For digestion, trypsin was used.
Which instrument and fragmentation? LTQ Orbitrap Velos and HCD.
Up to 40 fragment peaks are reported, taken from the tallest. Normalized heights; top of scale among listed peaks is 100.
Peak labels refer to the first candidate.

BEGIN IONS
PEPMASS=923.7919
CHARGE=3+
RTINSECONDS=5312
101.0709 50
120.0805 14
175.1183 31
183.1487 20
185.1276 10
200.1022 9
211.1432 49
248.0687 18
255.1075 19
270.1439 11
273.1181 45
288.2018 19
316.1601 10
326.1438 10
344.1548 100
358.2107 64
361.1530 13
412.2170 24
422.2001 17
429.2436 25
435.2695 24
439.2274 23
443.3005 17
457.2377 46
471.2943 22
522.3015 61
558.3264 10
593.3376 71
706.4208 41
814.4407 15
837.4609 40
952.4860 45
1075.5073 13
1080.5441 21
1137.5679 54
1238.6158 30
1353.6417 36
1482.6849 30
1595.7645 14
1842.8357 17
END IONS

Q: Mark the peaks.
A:
175.1183 → y1 +R
288.2018 → y2 +L
435.2695 → y3 +F
522.3015 → y4 +S
593.3376 → y5 +A
706.4208 → y6 +L
837.4609 → y7 +M
952.4860 → y8 +D
1080.5441 → y9 +Q
1137.5679 → y10 +G
1238.6158 → y11 +T
1353.6417 → y12 +D
1482.6849 → y13 +E
1595.7645 → y14 +L
1842.8357 → y16 +SC[Carbamidomethyl]
273.1181 → b3 +GSQ
344.1548 → b4 +A
457.2377 → b5 +L
814.4407 → b8 +PLF
255.1075 → b3-H2O
326.1438 → b4-H2O
439.2274 → b5-H2O
316.1601 → a4
429.2436 → a5
183.1487 → int(LP-CO)
185.1276 → int(AL)
200.1022 → int(QA)
211.1432 → int(LP)
248.0687 → int(SC[Carbamidomethyl])
358.2107 → int(PLF)
361.1530 → int(ISC[Carbamidomethyl])
471.2943 → int(LPLF)
558.3264 → int(PLFIS)
101.0709 → imm Q
120.0805 → imm F

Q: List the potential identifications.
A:
- GSQALPLFISC[Carbamidomethyl]LEDTGQDMLASFLR (prob. 0.99)

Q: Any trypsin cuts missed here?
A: The peptide contains none.

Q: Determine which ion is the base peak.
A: mz=344.1548; ion=b4; description=the first 4 residues (GSQA), charge 1+

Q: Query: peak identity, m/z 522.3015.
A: The ion at m/z 522.3015 is y4, corresponding to the last 4 residues (SFLR), charge 1+.